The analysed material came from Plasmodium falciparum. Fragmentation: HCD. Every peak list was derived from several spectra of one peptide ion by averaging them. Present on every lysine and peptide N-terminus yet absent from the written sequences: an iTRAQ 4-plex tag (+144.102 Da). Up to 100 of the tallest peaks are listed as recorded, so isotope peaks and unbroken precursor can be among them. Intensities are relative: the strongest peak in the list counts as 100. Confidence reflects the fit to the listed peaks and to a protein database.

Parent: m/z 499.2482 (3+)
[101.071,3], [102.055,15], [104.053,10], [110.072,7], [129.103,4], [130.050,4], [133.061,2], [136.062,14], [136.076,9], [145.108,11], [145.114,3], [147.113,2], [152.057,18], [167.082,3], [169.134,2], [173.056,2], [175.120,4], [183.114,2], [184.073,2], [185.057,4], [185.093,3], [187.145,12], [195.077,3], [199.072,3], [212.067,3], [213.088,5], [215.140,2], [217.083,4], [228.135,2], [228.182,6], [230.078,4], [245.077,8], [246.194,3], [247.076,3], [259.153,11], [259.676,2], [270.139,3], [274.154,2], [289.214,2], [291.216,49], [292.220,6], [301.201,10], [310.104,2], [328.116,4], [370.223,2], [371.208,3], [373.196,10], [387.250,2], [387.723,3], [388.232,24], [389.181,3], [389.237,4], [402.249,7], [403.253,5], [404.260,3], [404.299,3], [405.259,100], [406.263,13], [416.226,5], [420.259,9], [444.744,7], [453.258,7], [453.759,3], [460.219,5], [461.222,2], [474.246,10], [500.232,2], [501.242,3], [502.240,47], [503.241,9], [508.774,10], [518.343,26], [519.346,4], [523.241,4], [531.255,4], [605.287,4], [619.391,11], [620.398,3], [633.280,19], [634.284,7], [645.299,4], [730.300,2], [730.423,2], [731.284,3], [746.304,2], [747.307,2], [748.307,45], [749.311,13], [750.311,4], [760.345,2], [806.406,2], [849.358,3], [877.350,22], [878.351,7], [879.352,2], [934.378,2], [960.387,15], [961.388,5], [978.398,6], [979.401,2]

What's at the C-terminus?
Residue: lysine (K).

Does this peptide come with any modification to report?
No, there is none to report.

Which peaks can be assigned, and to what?
405.259 y2 | 291.216 y1 | 502.240 b3 | 748.307 b5 | 518.343 y3 | 388.232 y2-NH3 | 877.350 b6 | 633.280 b4 | 960.387 b7-H2O | 102.055 immonium E | 749.311 b5 iso1 | 406.263 y2 iso1 | 187.145 int(TI-CO) | 145.108 cleaved tag | 619.391 y4 | 259.153 b1 | 373.196 b2 | 104.053 immonium M | 474.246 a3 | 503.241 b3 iso1 | 245.077 int(DE) | 878.351 b6 iso1 | 634.284 b4 iso1 | 978.398 b7 | 292.220 y1 iso1 | 961.388 b7-H2O iso1 | 217.083 int(DE-CO) | 750.311 b5 iso2 | 519.346 y3 iso1 | 389.237 y2-NH3 iso1 | 605.287 a4 | 247.076 int(MD) | 849.358 a6 | 731.284 b5-NH3 | 620.398 y4 iso1 | 979.401 b7 iso1 | 730.423 y5-H2O | 215.140 int(TI) | 879.352 b6 iso2 | 730.300 b5-H2O | 387.250 y2-H2O | 228.135 int(IN) | 259.676 y3^2

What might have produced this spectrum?
NNEMDETINK (prob. 0.99)

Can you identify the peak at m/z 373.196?
m/z 373.196 is identified as b2, representing the first 2 residues (NN), charge 1+.